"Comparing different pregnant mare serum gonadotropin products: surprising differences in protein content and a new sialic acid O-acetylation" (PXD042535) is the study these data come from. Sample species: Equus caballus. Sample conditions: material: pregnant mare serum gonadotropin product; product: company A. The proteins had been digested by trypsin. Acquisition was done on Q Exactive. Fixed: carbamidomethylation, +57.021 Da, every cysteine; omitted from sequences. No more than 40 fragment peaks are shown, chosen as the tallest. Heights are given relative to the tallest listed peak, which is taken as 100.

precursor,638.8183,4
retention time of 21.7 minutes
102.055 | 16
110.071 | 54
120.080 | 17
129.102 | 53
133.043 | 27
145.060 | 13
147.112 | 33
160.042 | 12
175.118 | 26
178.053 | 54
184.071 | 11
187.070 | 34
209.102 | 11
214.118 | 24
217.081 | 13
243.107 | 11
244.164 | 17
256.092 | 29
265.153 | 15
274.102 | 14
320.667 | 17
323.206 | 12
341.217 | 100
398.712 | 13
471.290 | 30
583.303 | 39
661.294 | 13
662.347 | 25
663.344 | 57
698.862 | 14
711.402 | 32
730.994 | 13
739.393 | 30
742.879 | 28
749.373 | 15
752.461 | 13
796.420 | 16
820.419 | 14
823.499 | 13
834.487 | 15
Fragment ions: 147.112: y1 +K | 244.164: y2 +P | 341.217: y3 +P | 834.487: y7 | 663.344: y12^2 | 698.862: y13^2 +A | 583.303: b5 | 320.667: b6^2 +G | 214.118: b6^3 | 739.393: b7 +V | 796.420: b8 +G | 398.712: b8^2 | 129.102: y1-H2O | 323.206: y3-H2O | 711.402: a7 | 145.060: int. GS | 187.070: int. GE | 209.102: int. HA | 217.081: int. ES | 256.092: int. SGE-H2O | 274.102: int. SGE | 102.055: immonium E | 110.071: immonium H | 120.080: immonium F
Best hit: RHAFAGVGSGESASGEAFHVEKPPK
Posterior probability: 0.90
PTMs: none | Intensity explained: 68% | Bonds covered: 10 of 24 | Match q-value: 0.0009 | Organism: Equus caballus | Specificity: one end was not made by the enzyme